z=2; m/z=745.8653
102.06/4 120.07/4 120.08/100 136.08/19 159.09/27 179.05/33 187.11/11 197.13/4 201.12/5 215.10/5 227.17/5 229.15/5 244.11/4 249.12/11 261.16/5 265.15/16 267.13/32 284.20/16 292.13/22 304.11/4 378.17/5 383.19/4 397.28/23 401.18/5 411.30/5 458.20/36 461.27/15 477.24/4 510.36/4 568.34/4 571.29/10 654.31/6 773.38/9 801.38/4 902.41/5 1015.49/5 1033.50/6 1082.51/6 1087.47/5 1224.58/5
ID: DVWGIEGPIDAAFT 0.99
Modified residues: none
Precursor error: +4.8 ppm
Matched intensity: 57%
Cleavages seen: 7 of 13
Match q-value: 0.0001
Source protein: Vitronectin (VTN, P04004)
Residues: 198-211
Taxon: Homo sapiens
Measured neutral mass: 1489.716 Da
Order not shown by the fragments: D1-V2, E6-D10
Labelled peaks:
* 120.08 = Imm-F
* 458.20 = b4
* 267.13 = y2
* 159.09 = Imm-W
* 187.11 = a2
* 249.12 = y2-H2O
* 571.29 = b5
* 773.38 = y8-H2O
* 1033.50 = y10
* 1082.51 = b10
* 1224.58 = b12
* 902.41 = y9-H2O
* 215.10 = b2
* 401.18 = b3
* 383.19 = GPID internal
* 244.11 = WG internal
* 102.06 = y1-H2O
* 120.07 = y1

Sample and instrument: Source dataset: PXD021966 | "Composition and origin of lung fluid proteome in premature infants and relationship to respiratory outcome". Sample organism: Homo sapiens. Cleaved with trypsin. The instrument in this experiment was Q Exactive; ions were fragmented by HCD.